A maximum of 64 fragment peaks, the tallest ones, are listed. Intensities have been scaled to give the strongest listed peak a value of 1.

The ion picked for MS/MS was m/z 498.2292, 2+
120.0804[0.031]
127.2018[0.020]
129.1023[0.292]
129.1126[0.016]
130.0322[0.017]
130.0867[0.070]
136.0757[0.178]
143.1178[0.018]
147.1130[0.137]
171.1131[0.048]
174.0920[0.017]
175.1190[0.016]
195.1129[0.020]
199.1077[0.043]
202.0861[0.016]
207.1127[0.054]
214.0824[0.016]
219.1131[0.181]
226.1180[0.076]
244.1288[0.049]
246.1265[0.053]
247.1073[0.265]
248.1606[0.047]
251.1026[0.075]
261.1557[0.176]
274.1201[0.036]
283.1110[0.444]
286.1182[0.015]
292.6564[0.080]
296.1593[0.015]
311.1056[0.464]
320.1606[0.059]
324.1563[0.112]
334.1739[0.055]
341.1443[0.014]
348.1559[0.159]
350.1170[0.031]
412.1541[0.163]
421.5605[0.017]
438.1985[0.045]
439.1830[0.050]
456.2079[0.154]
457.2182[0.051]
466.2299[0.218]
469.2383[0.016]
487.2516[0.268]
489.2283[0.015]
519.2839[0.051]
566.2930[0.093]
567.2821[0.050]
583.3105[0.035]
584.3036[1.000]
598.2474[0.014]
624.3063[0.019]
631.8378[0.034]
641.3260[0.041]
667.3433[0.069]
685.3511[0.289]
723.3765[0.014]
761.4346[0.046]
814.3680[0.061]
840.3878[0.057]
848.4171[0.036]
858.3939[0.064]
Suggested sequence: M(ox)YTPPENK (confidence 0.99)
PTMs: oxidation on M1
Chemical formula: C43H66N10O15S
Precursor error: +0.9 ppm
Matched intensity: 76%
Bond coverage: 6 of 7
Protein match: Spectrin beta chain, non-erythrocytic 1 (SPTBN1, A0A2B4S1N6)
Taxon: Stylophora pistillata
Measured neutral mass: 994.444 Da
Order not shown by the fragments: P5-E6
Peak annotations:
129.1023,y1-H2O
130.0867,y1-NH3
136.0757,Imm-Y
147.1130,y1
171.1131,internal TP-CO
195.1129,internal PP
199.1077,internal TP
244.1288,y4(2+)
247.1073,b2-CH4SO
261.1557,y2
283.1110,a2
292.6564,y5(2+)
296.1593,internal TPP
311.1056,b2
324.1563,internal PPE
334.1739,y6-H2O(2+)
341.1443,internal PEN
348.1559,b3-CH4SO
412.1541,b3
438.1985,internal PPEN
466.2299,precursor-CH4SO(2+)
469.2383,y4-H2O
487.2516,y4
489.2283,precursor-H2O(2+)
566.2930,y5-H2O
567.2821,y5-NH3
584.3036,y5
667.3433,y6-H2O
685.3511,y6
848.4171,y7

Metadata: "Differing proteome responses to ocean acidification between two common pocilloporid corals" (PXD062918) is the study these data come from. Sample source (organism): Stylophora pistillata. Sample details: material: whole body tissue; treatment: seawater pCO2 ~480 ppm (control); time: 62 days; medium: seawater at 28 C; method: Q Exactive HF, label-free. The protease here was trypsin. Fragmentation type: HCD.